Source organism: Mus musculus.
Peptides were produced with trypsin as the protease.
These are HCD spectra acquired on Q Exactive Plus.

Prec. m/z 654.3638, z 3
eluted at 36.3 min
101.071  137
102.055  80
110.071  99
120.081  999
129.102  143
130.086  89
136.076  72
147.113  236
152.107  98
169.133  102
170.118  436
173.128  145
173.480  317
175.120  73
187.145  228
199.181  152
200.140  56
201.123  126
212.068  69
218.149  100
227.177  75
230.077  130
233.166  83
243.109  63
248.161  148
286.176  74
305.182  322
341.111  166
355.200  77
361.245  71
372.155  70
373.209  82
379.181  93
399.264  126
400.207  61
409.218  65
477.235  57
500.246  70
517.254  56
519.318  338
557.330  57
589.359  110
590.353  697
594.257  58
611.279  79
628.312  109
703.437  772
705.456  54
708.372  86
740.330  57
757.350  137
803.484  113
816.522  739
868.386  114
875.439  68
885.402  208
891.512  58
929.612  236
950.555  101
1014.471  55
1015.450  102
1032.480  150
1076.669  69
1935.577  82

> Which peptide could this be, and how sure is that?
VTGQNQEQFLLLAK[hydroxyisobutyryl]SAK
Probability: 90%
Alternatives: none in contention

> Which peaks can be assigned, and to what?
120.08 [imm(F)] | 703.44 [y6] | 816.52 [y7] | 590.35 [y5] | 519.32 [y4] | 305.18 [y3] | 929.61 [y8] | 147.11 [y1] | 885.40 [b8] | 199.18 [int(LL-CO)] | 1032.48 [b9] | 173.13 [a2] | 129.10 [y1-H2O] | 101.07 [imm(Q)] | 757.35 [b7] | 399.26 [int(LAK[hydroxyisobutyryl])] | 201.12 [b2] | 868.39 [b8-NH3] | 628.31 [b6] | 1015.45 [b9-NH3] | 218.15 [y2] | 130.09 [y1-NH3] | 373.21 [int(AK[hydroxyisobutyryl]S)] | 102.06 [imm(E)] | 611.28 [b6-NH3] | 355.20 [int(AK[hydroxyisobutyryl]S-H2O)] | 227.18 [int(LL)] | 286.18 [int(AK[hydroxyisobutyryl])] | 500.25 [b5] | 372.16 [int(NQE)] | 1076.67 [y9] | 243.11 [int(QN)] | 740.33 [b7-NH3] | 200.14 [y2-H2O] | 1014.47 [b9-H2O]

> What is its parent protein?
COP9 signalosome complex subunit 7a (Cops7a, Q9CZ04), residues 7 to 23.

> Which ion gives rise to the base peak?
Peak m/z 120.081 -> imm(F): the immonium ion of phenylalanine.

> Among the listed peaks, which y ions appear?
y1, y2, y3, y4, y5, y6, y7, y8 and y9.

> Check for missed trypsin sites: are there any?
No.